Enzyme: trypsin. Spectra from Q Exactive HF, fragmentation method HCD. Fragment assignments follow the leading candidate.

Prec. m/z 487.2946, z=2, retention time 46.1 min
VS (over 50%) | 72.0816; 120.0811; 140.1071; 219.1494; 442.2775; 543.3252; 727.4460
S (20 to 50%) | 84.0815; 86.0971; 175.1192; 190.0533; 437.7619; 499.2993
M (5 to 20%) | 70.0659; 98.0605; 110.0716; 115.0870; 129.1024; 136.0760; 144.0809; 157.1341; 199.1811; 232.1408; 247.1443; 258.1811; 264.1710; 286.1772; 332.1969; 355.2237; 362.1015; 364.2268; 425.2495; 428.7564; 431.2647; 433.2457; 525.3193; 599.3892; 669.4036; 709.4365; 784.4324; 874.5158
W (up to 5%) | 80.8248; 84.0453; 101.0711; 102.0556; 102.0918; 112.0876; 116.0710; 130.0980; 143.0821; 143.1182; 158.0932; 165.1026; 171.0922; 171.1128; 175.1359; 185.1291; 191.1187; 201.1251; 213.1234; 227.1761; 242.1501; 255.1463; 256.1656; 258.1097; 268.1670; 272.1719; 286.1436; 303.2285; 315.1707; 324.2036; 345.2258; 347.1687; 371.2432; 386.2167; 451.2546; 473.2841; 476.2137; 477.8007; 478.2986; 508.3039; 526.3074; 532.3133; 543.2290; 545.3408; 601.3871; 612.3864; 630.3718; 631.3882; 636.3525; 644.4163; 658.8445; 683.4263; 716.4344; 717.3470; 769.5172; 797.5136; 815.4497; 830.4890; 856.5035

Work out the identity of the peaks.
175.12 y1 +R
345.23 y3 +GL
442.28 y4 +P
543.33 y5 +T
727.45 y6 +K(+56.03)
364.23 y6(2+)
874.52 y7 +F
437.76 y7(2+)
247.14 b2 +VF
431.26 b3 +K(+56.03)
532.31 b4 +T
158.09 y1-17
425.25 y4-17
525.32 y5-18
709.44 y6-18
355.22 y6-18(2+)
856.50 y7-18
428.76 y7-18(2+)
219.15 a2
143.12 internal-GL-28
171.11 internal-GL
258.18 internal-K(+56.03)T-28
268.17 internal-PGL
286.18 internal-K(+56.03)T
332.20 internal-FK(+56.03)
433.25 internal-FK(+56.03)T
70.07 imm P
72.08 imm V
86.10 imm L/I
112.09 imm R-17
120.08 imm F

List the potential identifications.
VFK(+56.03)TPGLR
Estimated confidence: good, 90%

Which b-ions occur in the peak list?
b2, b3 and b4.

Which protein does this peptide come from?
Borealin (CDCA8, Q53HL2), residues 196 to 203.

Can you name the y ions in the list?
y1, y3, y4, y5, y6 and y7.

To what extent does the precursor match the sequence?
The m/z calculates to 487.2951, so the error is -1.0 ppm.